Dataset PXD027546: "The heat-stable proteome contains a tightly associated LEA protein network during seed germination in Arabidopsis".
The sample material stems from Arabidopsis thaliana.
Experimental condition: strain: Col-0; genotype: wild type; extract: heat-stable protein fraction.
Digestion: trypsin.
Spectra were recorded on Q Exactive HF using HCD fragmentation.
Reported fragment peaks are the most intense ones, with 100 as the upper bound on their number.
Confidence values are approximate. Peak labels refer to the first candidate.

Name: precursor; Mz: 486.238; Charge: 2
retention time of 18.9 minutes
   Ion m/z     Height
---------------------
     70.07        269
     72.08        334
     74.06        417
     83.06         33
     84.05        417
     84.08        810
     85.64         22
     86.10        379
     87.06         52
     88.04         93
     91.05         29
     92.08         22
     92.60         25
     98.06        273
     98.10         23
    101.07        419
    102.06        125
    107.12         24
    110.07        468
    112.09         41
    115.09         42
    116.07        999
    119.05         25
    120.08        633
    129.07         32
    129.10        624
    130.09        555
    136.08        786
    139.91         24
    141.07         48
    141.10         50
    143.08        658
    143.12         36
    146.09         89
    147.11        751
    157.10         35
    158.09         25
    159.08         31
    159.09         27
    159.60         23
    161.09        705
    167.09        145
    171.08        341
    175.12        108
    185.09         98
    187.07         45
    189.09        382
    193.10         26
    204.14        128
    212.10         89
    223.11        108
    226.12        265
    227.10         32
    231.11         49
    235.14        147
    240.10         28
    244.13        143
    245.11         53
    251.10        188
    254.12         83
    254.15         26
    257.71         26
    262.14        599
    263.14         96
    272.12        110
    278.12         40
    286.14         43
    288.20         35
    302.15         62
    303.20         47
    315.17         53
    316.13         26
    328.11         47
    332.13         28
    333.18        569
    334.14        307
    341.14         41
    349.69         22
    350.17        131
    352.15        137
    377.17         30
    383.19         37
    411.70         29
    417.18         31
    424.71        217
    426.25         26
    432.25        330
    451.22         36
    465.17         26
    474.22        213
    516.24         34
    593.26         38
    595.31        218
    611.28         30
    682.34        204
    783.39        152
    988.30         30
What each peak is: V immonium 72.08; T immonium 74.06; K-NH3 immonium 84.08; D immonium 88.04; y1-H2O+ 129.10; y1-NH3+ 130.09; Y immonium 136.08; y1+ 147.11; a2+ 161.09; b2-H2O+ 171.08; b2+ 189.09; y2-H2O+ 244.13; y2-NH3+ 245.11; y2+ 262.14; b3-H2O+ 272.12; int(VAD) 286.14; y3-H2O+ 315.17; y3+ 333.18; int(TSY-H2O) 334.14; int(SYV) 350.17; int(TSY) 352.15; b4+ 377.17; y7-H2O++ 383.19; y4+ 432.25; int(TSYV) 451.22; y5+ 595.31; y6+ 682.34; y7+ 783.39
Candidate: STTSYVADK [0.99]
Mods: none
Formula: C41H66N10O17
Calculated mass: 970.4607 Da
Share of listed intensity explained: 52%
Bonds covered: 7 of 8
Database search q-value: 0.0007
Species: Arabidopsis thaliana
Residues whose order the peaks leave open: S1-T2